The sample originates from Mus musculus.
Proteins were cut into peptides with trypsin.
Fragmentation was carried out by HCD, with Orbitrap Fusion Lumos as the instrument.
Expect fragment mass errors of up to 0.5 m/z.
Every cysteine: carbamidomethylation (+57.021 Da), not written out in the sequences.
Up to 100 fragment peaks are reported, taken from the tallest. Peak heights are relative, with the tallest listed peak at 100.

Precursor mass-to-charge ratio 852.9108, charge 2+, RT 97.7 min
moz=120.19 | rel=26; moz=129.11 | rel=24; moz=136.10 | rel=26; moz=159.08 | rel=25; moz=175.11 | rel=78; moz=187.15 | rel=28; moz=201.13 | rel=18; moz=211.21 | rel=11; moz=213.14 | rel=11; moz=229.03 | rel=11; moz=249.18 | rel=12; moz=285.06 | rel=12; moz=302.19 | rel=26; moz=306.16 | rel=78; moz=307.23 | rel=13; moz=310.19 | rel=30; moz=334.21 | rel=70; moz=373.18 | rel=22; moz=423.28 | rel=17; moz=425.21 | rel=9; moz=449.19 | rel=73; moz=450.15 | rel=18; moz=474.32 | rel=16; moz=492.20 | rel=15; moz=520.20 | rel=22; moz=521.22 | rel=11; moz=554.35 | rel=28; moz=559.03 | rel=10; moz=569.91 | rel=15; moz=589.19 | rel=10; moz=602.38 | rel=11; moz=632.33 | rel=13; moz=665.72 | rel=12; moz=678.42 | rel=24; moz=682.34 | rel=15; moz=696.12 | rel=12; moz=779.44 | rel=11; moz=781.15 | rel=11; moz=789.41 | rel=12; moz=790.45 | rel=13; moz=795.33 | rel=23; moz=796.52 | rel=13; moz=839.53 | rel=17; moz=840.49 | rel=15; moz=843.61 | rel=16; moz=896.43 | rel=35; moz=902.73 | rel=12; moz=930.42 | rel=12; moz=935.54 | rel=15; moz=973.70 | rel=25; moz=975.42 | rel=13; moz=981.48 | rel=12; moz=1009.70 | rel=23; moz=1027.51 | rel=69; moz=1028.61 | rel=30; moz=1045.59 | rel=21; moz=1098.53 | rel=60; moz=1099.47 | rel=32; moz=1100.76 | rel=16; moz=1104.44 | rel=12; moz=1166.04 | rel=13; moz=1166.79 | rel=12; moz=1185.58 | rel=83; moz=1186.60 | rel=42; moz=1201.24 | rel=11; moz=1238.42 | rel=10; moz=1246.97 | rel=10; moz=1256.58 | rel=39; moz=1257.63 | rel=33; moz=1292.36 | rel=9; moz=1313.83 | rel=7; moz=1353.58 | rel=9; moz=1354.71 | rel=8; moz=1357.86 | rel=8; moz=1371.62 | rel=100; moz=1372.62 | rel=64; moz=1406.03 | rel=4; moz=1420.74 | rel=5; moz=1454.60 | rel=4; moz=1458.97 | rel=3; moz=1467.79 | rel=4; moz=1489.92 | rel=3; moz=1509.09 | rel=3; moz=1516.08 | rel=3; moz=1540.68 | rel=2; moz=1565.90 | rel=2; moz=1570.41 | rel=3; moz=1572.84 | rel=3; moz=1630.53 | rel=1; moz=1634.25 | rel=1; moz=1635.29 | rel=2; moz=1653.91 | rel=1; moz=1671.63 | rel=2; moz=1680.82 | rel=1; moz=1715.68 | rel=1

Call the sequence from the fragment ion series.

The precursor's neutral mass is 1703.807 Da, given m/z 852.9108 and charge 2+.

y series, read from the C-terminus, starting from water plus a proton (19.018):
y2 310.19: +291.17 = a gap that fits C(+57.02) + M, or K/Q + Y (order open)
y3 423.28: +113.09 = L/I
y4 554.35: +131.07 = M
y5 682.34: +127.99 = K/Q
y6 795.33: +112.99 = L/I
y7 896.43: +101.10 = T
y8 1027.51: +131.08 = M
y9 1098.53: +71.02 = A
y10 1185.58: +87.05 = S
y11 1256.58: +71.00 = A
y12 1371.62: +115.04 = D
Between the last y ion and the whole peptide (MH+): 333.19 = a gap that fits F + W, or M(+15.99) + W (order open)

The b-ion series, read from the N-terminus, with a start of 1.007 (one proton):
b2 334.21: +333.20 = a gap that fits F + W, or M(+15.99) + W (order open)
b3 449.19: +114.98 = D
b4 520.20: +71.01 = A
b6 678.42: +158.22 = a gap that fits A + S, or G + T (order open)

Result: <333.20>DASAMTL(K/Q)ML<291.17>, incomplete where a mass is shown. I and L are not distinguished.

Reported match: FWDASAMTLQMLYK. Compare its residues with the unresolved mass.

FW weighs 333.148, for the gap of 333.20.
YK weighs 291.158, for the gap of 291.17.
Total: 1703.805 Da calculated, 1703.807 Da from the precursor.

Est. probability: 99%
Assignments:
310.19 y2 +YK
423.28 y3 +L
554.35 y4 +M
682.34 y5 +Q
795.33 y6 +L
896.43 y7 +T
1027.51 y8 +M
1098.53 y9 +A
1185.58 y10 +S
1256.58 y11 +A
1371.62 y12 +D
779.44 y13++ +W
334.21 b2 +FW
449.19 b3 +D
520.20 b4 +A
678.42 b6 +SA
129.11 y1-H2O
589.19 b5-H2O
306.16 a2
492.20 a4
136.10 imm Y
159.08 imm W
450.15 b3 M+1
796.52 y6 M+1
1028.61 y8 M+1
1099.47 y9 M+1
1186.60 y10 M+1
1257.63 y11 M+1
1372.62 y12 M+1